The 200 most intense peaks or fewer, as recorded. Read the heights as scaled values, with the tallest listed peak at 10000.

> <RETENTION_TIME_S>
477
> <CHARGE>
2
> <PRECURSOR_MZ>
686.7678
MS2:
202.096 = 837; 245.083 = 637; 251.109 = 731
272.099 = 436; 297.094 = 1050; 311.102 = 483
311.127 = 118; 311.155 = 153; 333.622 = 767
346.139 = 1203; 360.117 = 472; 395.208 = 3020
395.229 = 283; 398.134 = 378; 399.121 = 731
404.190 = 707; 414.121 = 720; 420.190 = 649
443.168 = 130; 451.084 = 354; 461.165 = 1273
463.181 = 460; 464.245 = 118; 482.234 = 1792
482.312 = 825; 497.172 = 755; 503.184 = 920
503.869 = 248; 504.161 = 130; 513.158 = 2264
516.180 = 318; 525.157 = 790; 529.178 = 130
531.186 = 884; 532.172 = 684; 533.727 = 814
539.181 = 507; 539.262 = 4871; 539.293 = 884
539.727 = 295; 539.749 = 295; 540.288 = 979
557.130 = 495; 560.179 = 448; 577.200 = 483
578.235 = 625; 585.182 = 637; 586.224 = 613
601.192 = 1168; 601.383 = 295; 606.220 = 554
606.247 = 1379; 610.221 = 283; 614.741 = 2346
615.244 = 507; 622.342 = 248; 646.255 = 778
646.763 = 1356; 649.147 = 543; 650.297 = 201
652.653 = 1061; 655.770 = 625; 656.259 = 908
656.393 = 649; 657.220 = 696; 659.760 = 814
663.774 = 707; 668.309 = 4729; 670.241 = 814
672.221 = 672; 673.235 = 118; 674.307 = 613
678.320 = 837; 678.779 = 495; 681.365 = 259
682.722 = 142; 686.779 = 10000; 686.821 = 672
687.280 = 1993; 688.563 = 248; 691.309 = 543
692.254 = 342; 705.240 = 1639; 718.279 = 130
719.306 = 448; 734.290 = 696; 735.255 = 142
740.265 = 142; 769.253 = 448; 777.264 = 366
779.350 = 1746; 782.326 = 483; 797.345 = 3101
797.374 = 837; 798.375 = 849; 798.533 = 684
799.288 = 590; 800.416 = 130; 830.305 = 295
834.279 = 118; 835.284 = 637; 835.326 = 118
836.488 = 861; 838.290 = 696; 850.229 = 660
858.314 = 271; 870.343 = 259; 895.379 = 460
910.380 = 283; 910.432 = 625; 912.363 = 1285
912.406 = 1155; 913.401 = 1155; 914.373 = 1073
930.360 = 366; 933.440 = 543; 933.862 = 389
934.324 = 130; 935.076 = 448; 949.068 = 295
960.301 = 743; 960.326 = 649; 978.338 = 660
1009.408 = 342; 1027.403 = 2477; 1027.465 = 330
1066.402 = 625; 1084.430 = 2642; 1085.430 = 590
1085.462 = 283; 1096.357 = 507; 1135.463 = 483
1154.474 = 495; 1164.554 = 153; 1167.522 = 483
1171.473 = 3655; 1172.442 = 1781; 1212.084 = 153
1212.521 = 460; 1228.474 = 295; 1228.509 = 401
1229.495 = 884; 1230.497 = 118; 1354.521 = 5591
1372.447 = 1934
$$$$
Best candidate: (cam)-SGSGDDEEGSYGR, 0.85
Elemental formula: C52H77N17O27 | Calculated mass: 1371.5175 Da | Mass error: +2.6 ppm | Cleavages seen: 10 of 12 | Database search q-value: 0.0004 | Neutral mass: 1371.521 Da | Order not fixed by the main ion series: Y11-R13
Fragment assignments:
b4	346.139
y3	395.208
b5	461.165
y4	482.234
y5	539.262
y11 2+	586.224
y12-NH3 2+	606.220
y12 2+	614.741
y12 2+ M+1	615.244
y6-H2O	650.297
y6	668.309
b7	705.240
y7-H2O	779.350
y7	797.345
b8	834.279
y8	912.363
b10-H2O	960.326
b10	978.338
y9-H2O	1009.408
y9	1027.403
y10-H2O	1066.402
y10	1084.430
y10 M+1	1085.430
y11	1171.473
y12	1228.474

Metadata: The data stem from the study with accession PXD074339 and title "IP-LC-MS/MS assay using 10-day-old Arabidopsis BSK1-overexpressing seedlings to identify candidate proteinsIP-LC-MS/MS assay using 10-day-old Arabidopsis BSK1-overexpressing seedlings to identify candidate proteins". Origin (species): Arabidopsis thaliana. Experimental condition: material: seedlings; time: 10 days; extract: anti-GFP immunoprecipitation. Proteolysis: trypsin. Run on timsTOF Pro, fragmented with CID.